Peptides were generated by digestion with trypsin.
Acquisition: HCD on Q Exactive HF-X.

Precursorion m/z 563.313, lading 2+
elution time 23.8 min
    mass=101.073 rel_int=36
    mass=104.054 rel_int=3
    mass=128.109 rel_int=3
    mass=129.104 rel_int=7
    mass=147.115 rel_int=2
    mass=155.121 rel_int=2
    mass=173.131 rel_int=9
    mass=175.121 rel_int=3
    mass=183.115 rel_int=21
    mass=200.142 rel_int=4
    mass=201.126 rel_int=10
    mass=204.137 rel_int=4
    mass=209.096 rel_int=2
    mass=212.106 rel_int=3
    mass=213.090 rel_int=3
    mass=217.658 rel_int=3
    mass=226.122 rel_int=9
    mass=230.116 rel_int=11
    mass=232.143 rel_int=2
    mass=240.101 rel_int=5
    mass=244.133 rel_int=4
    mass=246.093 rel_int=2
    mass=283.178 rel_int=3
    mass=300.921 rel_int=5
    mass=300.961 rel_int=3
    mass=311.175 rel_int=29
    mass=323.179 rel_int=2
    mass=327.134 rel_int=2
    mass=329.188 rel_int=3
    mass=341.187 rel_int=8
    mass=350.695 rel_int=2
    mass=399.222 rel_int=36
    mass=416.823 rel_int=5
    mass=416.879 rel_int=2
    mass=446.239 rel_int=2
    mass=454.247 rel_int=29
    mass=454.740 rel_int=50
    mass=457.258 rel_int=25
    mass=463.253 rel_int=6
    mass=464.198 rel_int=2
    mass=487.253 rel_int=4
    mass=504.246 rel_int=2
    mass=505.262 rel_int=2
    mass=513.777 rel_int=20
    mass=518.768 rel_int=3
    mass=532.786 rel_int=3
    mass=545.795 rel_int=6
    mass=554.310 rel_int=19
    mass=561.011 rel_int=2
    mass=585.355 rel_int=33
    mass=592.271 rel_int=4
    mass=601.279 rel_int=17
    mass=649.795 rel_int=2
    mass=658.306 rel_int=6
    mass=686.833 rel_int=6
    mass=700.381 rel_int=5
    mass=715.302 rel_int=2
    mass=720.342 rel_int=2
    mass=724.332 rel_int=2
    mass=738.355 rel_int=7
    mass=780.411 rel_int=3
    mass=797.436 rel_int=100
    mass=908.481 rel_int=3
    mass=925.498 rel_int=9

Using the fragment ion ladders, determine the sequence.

Converting the precursor at m/z 563.313 (2+) to neutral mass gives 1124.611 Da.

y ladder, read from the C-terminal end, beginning with water plus a proton (19.018):
y1 175.121: +156.103 = R
y2 232.143: +57.022 = G
y4 457.258: +225.115 = maybe P + Q; order not shown
y5 585.355: +128.097 = K
y6 700.381: +115.026 = D
y7 797.436: +97.055 = P
y8 925.498: +128.062 = Q
Remainder from the last y ion to MH+: 200.12 = maybe L/I + S, or T + V; order not shown

b ions in order from the N-terminus, measured from a proton (1.007):
b2 201.126: +200.119 = maybe L/I + S, or T + V; order not shown
b3 329.188: +128.062 = Q

These singly charged ions give only part of the sequence: (200.119 Da)QPDK(225.115 Da)GR.

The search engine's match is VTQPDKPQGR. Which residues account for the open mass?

200.119: VT, 200.116 by calculation
225.115: PQ, 225.111 by calculation
Calculated mass 1124.594 Da; observed 1124.611 Da.

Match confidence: 99%
Fragment ions:
m/z 175.121: y1 +R
m/z 232.143: y2 +G
m/z 457.258: y4 +PQ
m/z 585.355: y5 +K
m/z 700.381: y6 +D
m/z 350.695: y6(2+)
m/z 797.436: y7 +P
m/z 399.222: y7(2+)
m/z 925.498: y8 +Q
m/z 463.253: y8(2+)
m/z 513.777: y9(2+) +T
m/z 201.126: b2 +VT
m/z 329.188: b3 +Q
m/z 780.411: y7-NH3
m/z 454.247: y8-H2O(2+)
m/z 454.740: y8-NH3(2+)
m/z 505.262: y9-NH3(2+)
m/z 183.115: b2-H2O
m/z 311.175: b3-H2O
m/z 173.131: a2
m/z 554.310: parent-H2O(2+)
m/z 212.106: int TQ-H2O
m/z 213.090: int PD
m/z 226.122: int QP
m/z 230.116: int TQ
m/z 244.133: int DK
m/z 341.187: int PDK
m/z 101.073: imm Q